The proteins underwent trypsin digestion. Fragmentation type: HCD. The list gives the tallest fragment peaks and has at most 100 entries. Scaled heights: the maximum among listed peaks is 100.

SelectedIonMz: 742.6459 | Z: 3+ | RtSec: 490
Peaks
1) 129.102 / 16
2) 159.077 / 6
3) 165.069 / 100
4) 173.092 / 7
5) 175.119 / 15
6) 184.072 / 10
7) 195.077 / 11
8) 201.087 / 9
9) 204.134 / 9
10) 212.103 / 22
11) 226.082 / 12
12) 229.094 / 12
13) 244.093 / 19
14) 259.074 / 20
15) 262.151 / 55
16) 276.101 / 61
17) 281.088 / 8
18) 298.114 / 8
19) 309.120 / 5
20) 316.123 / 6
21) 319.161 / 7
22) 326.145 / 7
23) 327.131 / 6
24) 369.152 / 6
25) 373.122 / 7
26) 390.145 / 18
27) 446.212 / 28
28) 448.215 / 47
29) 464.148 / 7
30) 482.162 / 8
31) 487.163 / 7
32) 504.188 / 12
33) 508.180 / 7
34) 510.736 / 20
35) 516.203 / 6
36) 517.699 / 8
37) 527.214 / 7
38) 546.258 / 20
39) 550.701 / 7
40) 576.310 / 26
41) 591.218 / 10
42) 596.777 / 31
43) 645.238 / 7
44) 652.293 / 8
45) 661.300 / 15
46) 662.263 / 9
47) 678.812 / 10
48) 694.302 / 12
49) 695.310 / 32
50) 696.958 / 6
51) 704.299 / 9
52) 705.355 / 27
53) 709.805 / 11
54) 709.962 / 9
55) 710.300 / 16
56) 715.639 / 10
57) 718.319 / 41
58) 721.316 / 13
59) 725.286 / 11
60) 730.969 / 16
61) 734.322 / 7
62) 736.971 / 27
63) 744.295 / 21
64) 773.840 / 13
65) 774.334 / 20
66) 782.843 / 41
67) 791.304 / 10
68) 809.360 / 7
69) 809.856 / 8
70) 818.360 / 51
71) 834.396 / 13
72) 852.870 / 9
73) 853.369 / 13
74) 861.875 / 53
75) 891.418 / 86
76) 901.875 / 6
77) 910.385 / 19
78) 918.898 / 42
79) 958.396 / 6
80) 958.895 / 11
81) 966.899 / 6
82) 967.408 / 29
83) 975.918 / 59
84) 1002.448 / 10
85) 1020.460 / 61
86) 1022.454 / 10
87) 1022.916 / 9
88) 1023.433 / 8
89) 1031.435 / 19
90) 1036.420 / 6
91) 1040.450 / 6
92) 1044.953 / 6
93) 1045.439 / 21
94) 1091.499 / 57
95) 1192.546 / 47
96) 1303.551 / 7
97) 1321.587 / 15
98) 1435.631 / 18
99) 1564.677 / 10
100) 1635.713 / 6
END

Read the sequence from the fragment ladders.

The uncharged mass of the precursor at m/z 742.6459 (3+) is 2224.916 Da.

Start at 19.018 (water plus a proton) and follow the y series from the C-terminus:
y1 175.119: +156.101 = R
y2 262.151: +87.032 = S
y 448.215: +186.064 = possibly W, or A + D, or E + G (order not shown)
y 576.310: +128.095 = K
y 705.355: +129.045 = E
y 834.396: +129.041 = E
y 891.418: +57.022 = G
y 1020.460: +129.042 = E
y 1091.499: +71.039 = A
y 1192.546: +101.047 = T
y 1321.587: +129.041 = E
y 1435.631: +114.044 = N
y 1564.677: +129.046 = E
y 1635.713: +71.036 = A
Last y -> MH+ (whole peptide): 590.21 = a gap, left open

In the b series, reading runs from the N-terminus and begins at a proton (1.007):
b2 276.101: +275.094 = possibly M(+15.99) + Q (order not shown)
b3 390.145: +114.044 = N
b4 504.188: +114.043 = N
b5 591.218: +87.030 = S
b6 662.263: +71.045 = A
b7 791.304: +129.041 = E

The steps fix <gap 275.094>NNSAENETAEGEEK<gap 186.064>SR, where a mass stands for residues that they leave open.

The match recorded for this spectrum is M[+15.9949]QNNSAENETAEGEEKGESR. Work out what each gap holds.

- M[+15.9949]Q: calculated 275.094, observed 275.094
- GE: calculated 186.064, observed 186.064
The whole peptide comes to 2224.914 Da, against 2224.916 measured.

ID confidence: 0.99
Assignments:
ion	m/z
int(SA)	159.077
int(TA)	173.092
y1	175.119
int(AE)	201.087
b2-CH4SO	212.103
int(EN-H2O)	226.082
int(NN)	229.094
int(EN)	244.093
b2-NH3	259.074
y2	262.151
b2	276.101
int(NNS-H2O)	298.114
int(NNS)	316.123
b3-CH4SO	326.145
b3-NH3	373.122
b3	390.145
y8²⁺	446.212
y4	448.215
b4-NH3	487.163
b4	504.188
y9²⁺	510.736
y10²⁺	546.258
y5	576.310
b5	591.218
y11²⁺	596.777
y12-H2O²⁺	652.293
y12²⁺	661.300
b6	662.263
y6	705.355
y13-NH3²⁺	709.805
y13-NH3²⁺ 13C	710.300
y13²⁺	718.319
parent-CH4SO³⁺	721.316
parent-NH3³⁺	736.971
y14-H2O²⁺	773.840
y14-NH3²⁺	774.334
y14²⁺	782.843
b7	791.304
y15-H2O²⁺	809.360
y15-H2O²⁺ 13C	809.856
y15²⁺	818.360
y7	834.396
y16-H2O²⁺	852.870
y16-NH3²⁺	853.369
y16²⁺	861.875
y8	891.418
y17-NH3²⁺	910.385
y17²⁺	918.898
y18-NH3²⁺	967.408
y18²⁺	975.918
y9-H2O	1002.448
y9	1020.460
y19-NH3²⁺	1031.435
y10	1091.499
y11	1192.546
y12	1321.587
y13	1435.631
y14	1564.677
y15	1635.713